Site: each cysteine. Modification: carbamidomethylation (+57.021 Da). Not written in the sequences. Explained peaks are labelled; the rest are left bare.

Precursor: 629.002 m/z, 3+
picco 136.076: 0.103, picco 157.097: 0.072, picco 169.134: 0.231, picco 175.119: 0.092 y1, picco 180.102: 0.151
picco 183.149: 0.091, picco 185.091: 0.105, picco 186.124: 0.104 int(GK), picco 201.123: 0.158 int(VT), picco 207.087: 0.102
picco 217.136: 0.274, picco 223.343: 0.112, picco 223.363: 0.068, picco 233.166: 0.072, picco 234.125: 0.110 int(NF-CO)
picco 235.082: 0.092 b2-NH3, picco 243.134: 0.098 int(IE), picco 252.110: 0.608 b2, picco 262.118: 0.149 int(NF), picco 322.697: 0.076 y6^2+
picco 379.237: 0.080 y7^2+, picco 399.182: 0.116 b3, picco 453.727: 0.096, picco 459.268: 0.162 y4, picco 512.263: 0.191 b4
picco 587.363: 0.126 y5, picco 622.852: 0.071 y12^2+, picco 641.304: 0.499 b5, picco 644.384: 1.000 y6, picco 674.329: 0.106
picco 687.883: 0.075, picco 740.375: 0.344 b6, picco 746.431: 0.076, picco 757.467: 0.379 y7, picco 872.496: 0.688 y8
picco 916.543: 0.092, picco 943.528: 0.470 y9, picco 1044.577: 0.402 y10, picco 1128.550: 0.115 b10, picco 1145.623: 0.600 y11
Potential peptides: {"HNFIEVTTADLGKNIGR": 0.99}
Molecular formula: C82H133N25O26
Calculated monoisotopic mass: 1883.9854 Da
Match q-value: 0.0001
Observed mass: 1883.984 Da

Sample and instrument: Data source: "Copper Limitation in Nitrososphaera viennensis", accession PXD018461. Organism: Nitrososphaera viennensis EN76. The study examines how the soil ammonia-oxidizing archaeon Nitrososphaera viennensis responds to copper limitation induced by the chelator TETA. Transcriptomics compared copper-limited and copper-replete cultures. Proteomics covered only two copper-limited cultures harvested on day 13, with no control proteomes. The sample: strain: EN76; material: cells; treatment: copper limitation (TETA chelator); time: 13 days; extract: TRIzol protein extract. The protease here was trypsin. Tandem mass spectra were obtained on Q Exactive Plus. Where isotope peaks gave a fragment's charge, it was converted to its singly charged m/z.